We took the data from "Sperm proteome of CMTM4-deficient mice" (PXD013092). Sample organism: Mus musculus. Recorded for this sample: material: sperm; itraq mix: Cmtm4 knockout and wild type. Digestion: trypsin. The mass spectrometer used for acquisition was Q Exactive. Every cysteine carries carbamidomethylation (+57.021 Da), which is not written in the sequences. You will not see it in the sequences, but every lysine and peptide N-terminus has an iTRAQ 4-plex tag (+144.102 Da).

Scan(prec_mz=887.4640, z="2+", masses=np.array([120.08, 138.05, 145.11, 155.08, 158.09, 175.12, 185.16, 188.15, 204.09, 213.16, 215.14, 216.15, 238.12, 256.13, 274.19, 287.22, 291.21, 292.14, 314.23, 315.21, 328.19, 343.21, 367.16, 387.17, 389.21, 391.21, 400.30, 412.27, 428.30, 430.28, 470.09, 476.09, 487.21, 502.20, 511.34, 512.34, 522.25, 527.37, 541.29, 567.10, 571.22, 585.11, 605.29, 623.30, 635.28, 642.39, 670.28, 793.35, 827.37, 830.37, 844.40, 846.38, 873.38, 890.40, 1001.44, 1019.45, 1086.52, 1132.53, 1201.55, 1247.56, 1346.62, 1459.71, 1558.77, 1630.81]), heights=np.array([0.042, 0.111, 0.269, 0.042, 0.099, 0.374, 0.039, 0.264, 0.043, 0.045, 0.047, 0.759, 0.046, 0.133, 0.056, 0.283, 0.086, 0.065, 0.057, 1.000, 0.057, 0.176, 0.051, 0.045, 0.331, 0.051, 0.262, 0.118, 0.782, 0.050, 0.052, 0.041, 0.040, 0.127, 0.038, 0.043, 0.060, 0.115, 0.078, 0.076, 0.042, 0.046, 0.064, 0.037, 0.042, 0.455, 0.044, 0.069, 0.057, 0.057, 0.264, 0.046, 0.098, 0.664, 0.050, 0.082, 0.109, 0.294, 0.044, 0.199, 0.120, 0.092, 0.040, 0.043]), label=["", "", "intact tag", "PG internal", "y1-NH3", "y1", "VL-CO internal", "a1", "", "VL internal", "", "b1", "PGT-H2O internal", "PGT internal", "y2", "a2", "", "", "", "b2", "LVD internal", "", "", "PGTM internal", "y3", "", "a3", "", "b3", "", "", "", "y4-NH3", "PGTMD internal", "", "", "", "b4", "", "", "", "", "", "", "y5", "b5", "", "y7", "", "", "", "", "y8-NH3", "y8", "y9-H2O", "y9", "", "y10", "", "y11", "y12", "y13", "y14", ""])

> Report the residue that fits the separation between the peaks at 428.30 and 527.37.
The distance between the peaks is 99.07, which fits the residue mass of valine (V), 99.07.

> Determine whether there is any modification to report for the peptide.
Yes, the following: formylation on S13.

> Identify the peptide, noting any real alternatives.
AVLVDLEPGTMDS(fo)VR
Match probability: 90%